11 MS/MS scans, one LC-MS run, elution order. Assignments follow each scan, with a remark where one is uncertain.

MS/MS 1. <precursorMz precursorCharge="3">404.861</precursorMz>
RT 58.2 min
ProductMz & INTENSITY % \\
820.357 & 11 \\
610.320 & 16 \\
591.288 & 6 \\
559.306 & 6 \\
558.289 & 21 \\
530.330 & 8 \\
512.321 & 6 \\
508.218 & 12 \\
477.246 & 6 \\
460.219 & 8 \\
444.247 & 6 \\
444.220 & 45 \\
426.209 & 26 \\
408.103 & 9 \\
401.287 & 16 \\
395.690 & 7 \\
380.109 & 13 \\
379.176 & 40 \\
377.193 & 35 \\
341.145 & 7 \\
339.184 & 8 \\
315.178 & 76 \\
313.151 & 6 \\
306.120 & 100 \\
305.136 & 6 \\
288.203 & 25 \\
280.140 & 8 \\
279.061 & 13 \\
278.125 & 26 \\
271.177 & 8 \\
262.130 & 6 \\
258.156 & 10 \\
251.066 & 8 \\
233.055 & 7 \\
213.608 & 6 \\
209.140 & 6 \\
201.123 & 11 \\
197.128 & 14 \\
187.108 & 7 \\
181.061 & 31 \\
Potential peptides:
- SLKDNFEGM(+15.99)R	probable, 90%
Modified residues: oxidation on M9 | Chemical formula: C50H81N15O18S | Calculated mass: 1211.5605 Da | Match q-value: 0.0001
Fragment ions: 201.12 (b2); 258.16 (y2-CH4SO); 315.18 (y3-CH4SO); 379.18 (y3); 444.22 (y4-CH4SO); 444.25 (b4); 508.22 (y4); 558.29 (b5); 591.29 (y5-CH4SO); 820.36 (y7-CH4SO)

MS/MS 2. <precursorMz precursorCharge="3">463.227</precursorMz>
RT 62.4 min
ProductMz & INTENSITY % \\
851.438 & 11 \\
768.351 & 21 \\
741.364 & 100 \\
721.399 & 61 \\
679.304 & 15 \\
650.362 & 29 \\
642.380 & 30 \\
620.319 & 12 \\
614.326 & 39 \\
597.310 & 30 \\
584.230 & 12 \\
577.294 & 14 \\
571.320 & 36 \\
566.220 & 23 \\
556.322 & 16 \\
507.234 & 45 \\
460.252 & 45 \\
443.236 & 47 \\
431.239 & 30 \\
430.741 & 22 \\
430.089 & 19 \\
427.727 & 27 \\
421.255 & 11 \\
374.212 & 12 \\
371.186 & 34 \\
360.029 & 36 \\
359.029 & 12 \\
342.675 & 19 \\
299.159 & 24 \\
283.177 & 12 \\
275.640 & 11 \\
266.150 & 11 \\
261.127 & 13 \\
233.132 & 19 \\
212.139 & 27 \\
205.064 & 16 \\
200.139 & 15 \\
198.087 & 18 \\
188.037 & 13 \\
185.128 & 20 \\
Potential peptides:
- ESHETLAIAM(+15.99)NR	probable, 90%
Modified residues: oxidation on M10 | Chemical formula: C56H94N18O21S | Calculated mass: 1386.6562 Da | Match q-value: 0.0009
Fragment ions: 443.24 (y4-CH4SO); 507.23 (y4); 556.32 (y5-CH4SO); 566.22 (b5-H2O); 577.29 (y10-H2O^2+); 584.23 (b5); 620.32 (y5); 679.30 (b6-H2O); 768.35 (b7)

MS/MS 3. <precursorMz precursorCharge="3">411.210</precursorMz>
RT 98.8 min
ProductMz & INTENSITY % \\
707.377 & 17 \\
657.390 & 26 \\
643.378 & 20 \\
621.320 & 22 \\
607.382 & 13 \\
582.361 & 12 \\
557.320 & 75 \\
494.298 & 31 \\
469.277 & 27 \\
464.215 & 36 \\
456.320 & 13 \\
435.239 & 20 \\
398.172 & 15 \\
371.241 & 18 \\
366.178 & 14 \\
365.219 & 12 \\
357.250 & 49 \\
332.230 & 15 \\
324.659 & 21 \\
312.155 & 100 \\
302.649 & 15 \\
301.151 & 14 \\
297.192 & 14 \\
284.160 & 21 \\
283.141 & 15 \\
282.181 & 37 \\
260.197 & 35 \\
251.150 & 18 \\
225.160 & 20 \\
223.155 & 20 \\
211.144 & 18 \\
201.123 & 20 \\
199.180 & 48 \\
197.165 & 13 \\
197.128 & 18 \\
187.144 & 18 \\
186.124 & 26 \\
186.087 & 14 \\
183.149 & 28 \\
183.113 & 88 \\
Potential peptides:
- M(+15.99)GGEAIHM(+15.99)LLK	uncertain, 60%
Fragment ions: 187.14 (y3^2+); 260.20 (y2); 456.32 (y4-CH4SO)

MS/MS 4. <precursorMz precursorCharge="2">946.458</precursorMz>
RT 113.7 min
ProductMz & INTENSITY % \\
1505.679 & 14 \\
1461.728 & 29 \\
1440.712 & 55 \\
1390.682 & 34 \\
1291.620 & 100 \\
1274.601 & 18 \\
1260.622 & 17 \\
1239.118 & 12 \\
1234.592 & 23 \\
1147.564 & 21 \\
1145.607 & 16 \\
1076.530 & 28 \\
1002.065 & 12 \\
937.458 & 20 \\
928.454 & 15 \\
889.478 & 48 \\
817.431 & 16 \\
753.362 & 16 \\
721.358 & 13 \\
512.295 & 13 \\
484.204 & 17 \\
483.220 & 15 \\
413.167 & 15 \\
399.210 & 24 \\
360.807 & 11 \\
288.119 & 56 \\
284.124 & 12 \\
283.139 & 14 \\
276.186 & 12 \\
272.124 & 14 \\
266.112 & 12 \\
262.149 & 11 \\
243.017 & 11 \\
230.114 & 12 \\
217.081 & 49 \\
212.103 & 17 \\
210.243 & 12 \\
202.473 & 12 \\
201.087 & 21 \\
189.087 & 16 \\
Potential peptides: unassigned

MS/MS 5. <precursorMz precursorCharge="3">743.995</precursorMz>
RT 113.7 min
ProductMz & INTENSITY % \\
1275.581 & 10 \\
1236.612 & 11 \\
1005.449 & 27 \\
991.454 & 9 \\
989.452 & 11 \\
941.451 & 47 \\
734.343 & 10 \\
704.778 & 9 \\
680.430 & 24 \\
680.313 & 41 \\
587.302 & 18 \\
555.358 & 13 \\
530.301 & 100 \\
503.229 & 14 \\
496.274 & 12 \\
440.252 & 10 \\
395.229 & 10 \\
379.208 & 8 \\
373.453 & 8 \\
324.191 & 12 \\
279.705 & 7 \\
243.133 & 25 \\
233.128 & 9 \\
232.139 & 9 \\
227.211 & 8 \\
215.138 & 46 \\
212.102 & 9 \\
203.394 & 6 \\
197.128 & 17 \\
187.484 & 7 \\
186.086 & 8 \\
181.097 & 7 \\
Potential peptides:
- ELVAAMEM(+15.99)YGNPSSM(+15.99)HAFGR	uncertain, 45%
- ELVAAM(+15.99)EMYGNPSSM(+15.99)HAFGR	uncertain, 45%
Same sequence; the site is what is uncertain.
Fragment ions under the best match: 215.14 (a2); 232.14 (y2); 243.13 (b2); 324.19 (b3-H2O); 379.21 (y3); 395.23 (b4-H2O); 503.23 (y9^2+); 587.30 (y5); 734.34 (y6); 941.45 (y9-CH4SO); 1005.45 (y9); 1275.58 (y12-CH4SO)

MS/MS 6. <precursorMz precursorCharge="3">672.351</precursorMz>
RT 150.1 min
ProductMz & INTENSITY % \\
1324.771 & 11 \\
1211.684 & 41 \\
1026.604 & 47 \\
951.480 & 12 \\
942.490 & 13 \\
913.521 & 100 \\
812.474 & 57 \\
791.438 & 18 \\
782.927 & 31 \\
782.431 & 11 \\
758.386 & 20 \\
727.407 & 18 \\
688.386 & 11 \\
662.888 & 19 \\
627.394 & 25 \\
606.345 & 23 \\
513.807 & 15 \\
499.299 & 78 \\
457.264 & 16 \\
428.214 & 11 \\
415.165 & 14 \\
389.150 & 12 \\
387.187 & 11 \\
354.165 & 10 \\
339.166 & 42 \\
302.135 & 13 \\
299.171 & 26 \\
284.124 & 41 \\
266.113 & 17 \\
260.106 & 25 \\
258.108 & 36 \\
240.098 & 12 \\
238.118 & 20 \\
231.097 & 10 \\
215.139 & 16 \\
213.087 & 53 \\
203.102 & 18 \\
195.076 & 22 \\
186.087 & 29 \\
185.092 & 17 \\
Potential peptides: no reliable match

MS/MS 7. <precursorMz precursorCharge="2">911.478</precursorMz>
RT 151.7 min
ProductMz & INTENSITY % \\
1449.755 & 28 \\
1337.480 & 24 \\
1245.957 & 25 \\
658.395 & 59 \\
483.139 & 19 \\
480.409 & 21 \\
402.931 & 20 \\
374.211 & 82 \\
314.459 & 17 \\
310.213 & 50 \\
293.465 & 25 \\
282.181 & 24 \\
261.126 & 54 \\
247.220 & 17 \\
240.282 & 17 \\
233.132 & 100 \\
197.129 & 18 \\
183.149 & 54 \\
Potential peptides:
- M(+15.99)ILPINTYSDPVLAMK	uncertain, 60%
Fragment ions: 197.13 (b2-CH4SO); 233.13 (a2); 261.13 (b2); 310.21 (b3-CH4SO); 374.21 (b3); 658.40 (y6)

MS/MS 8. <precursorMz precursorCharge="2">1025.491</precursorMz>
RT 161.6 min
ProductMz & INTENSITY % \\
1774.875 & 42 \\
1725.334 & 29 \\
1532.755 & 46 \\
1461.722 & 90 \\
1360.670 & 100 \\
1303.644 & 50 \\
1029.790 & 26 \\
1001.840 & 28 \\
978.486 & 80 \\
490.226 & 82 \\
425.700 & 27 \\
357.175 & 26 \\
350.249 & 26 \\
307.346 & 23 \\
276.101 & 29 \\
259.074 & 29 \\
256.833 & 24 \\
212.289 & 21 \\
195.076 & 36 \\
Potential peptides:
- QM(+15.99)LEATGPIDLFLDGEER	probable, 90%
Modified residues: oxidation on M2 | Chemical formula: C88H140N22O32S | Calculated mass: 2048.9725 Da | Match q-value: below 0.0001
Fragment ions: 259.07 (b2-NH3); 276.10 (b2); 490.23 (y4); 978.49 (y8); 1303.64 (y11); 1360.67 (y12); 1461.72 (y13); 1532.76 (y14); 1774.88 (y16)

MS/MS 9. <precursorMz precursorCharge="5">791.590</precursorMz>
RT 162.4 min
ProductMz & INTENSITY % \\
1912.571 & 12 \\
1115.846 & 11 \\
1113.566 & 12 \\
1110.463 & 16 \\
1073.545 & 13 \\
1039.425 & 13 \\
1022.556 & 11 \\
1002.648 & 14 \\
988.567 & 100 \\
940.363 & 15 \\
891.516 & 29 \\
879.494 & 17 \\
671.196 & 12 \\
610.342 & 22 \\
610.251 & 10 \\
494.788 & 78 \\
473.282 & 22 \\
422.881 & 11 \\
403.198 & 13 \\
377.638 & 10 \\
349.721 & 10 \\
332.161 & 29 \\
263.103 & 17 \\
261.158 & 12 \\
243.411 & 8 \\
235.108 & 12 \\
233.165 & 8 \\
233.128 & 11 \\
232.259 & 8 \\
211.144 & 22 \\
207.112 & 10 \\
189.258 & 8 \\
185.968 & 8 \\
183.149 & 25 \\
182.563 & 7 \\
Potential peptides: no peptide assigned

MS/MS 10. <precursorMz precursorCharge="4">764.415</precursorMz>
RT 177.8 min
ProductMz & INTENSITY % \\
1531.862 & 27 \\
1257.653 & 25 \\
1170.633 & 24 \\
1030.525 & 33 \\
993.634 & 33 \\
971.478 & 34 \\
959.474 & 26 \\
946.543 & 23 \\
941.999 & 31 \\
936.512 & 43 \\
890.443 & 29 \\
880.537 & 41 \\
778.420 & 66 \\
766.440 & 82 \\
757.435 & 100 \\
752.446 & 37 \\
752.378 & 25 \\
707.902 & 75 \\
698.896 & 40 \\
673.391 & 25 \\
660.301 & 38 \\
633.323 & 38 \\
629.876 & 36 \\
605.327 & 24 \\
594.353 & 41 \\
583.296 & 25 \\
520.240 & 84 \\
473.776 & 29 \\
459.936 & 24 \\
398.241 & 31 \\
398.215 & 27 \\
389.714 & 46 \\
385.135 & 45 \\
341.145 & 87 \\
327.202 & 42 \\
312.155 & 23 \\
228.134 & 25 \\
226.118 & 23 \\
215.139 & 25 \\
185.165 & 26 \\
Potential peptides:
- RIPGFPIVLHGASSVPQDLVQM(+15.99)INAHGGK	probable, 90%
Modified residues: oxidation on M22 | Chemical formula: C136H220N40O38S | Calculated mass: 3053.6233 Da | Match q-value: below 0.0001
Fragment ions: 341.15 (PQD internal); 398.22 (y4); 583.30 (y6); 594.35 (b11^2+); 629.88 (b12^2+); 673.39 (b13^2+); 707.90 (b14-H2O^2+); 757.44 (b15-H2O^2+); 766.44 (b15^2+); 880.54 (b8); 890.44 (y17-NH3^2+); 936.51 (b18^2+); 971.48 (y9); 993.63 (b9); 1531.86 (b15)

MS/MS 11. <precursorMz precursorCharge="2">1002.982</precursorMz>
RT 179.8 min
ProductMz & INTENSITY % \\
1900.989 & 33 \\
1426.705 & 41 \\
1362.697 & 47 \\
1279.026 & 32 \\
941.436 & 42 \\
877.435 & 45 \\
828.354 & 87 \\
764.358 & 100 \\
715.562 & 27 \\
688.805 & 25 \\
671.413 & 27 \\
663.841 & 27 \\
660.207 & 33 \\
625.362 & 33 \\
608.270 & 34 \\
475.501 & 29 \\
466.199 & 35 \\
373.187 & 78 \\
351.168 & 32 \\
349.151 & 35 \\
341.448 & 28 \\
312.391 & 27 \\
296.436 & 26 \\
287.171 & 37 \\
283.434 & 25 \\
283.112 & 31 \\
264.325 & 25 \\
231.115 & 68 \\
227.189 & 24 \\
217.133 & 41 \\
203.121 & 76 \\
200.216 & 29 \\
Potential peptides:
- MVFSNPFQLIGYAADM(+15.99)GK	probable, 90%
Modified residues: oxidation on M16 | Chemical formula: C91H137N21O26S2 | Calculated mass: 2003.9485 Da | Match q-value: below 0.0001
Fragment ions: 203.12 (a2); 231.12 (b2); 287.17 (y3-CH4SO); 349.15 (FSN internal); 351.17 (y3); 373.19 (PFQ internal); 466.20 (y4); 608.27 (y6); 764.36 (y8-CH4SO); 828.35 (y8); 877.44 (y9-CH4SO); 941.44 (y9); 1362.70 (y13-CH4SO); 1426.71 (y13)

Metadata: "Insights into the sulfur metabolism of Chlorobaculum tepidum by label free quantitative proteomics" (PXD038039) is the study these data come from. Sample organism: Chlorobaculum tepidum TLS. Experimental condition: material: whole cell lysate; time: 40 hours post incubation. Proteins were subjected to digestion with trypsin. How were the ions fragmented? By HCD.